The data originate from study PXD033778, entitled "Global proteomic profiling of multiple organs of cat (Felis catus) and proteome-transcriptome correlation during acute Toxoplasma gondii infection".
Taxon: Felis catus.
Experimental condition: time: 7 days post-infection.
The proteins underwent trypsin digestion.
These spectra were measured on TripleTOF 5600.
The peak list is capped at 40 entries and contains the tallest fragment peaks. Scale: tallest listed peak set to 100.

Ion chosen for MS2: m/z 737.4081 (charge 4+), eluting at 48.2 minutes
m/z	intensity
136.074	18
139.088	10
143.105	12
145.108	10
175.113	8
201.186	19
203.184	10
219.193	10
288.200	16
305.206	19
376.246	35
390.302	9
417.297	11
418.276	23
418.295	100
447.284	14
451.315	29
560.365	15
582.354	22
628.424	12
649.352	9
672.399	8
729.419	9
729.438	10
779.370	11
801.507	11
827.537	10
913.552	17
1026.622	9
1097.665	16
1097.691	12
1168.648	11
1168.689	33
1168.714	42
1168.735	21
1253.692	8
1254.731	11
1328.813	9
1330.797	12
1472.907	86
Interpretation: (itraq8)-LPLAQSADYGTNLQTVQLFMK(itraq8) (90%)
Elemental formula: C119[13C]14H216N32[15N]2O38S | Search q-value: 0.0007 | Observed mass: 2945.603 Da
Peak identities: 451.32: y1 +K(itraq8) | 582.35: y2 +M | 729.42: y3 +F | 418.30: b1 +(itraq8)-L | 628.42: b3 +PL | 827.54: b5 +AQ | 390.30: a1 | 136.07: Imm-Y